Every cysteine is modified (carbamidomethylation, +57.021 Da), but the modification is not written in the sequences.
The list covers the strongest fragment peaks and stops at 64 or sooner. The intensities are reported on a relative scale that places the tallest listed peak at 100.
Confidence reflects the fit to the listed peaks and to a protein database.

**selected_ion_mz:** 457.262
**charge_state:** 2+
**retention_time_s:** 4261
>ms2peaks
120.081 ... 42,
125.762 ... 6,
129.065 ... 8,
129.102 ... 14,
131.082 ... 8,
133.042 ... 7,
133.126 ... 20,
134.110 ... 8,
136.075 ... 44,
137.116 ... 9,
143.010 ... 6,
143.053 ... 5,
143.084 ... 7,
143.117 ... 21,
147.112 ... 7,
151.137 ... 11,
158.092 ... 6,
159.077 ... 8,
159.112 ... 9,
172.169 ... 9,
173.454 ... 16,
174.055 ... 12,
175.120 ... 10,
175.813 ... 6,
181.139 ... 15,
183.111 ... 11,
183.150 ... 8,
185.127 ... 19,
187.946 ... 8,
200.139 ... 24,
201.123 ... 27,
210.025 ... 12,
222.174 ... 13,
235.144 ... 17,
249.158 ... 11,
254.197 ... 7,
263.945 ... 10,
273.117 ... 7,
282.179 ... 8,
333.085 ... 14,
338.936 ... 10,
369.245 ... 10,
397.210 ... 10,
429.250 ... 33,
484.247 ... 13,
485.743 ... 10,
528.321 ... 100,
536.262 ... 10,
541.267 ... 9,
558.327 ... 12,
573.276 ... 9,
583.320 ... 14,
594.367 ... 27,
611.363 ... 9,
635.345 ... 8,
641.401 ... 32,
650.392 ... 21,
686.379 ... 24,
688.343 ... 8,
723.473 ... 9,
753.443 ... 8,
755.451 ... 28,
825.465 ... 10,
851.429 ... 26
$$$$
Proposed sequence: ASNIVMLR(+10)
Certainty: 0.99
PTMs: a heavy SILAC label on R8; Elemental formula: C32[13C]6H70N8[15N]4O11S; Calculated mass: 912.5090 Da; Intensity explained: 25%; Bond coverage: 5 of 7; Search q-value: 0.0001; Protein's organism: Homo sapiens; Neutral mass: 912.509 Da; Residues the ladder does not order: A1-S2, M6-L7
Ions assigned: 131.082 a2, 159.077 b2, 185.127 y1, 273.117 b3, 429.250 y3, 528.321 y4, 641.401 y5, 755.451 y6, 825.465 y7-17

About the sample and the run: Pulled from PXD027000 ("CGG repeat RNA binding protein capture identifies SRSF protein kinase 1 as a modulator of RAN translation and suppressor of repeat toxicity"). Taxon: Homo sapiens. Experimental condition: strain: HEK293T; material: cells; extract: FLAG pull-down of PP7-tagged RNA. The protease here was trypsin. Instrument used: Orbitrap Fusion. Fragmentation used: HCD.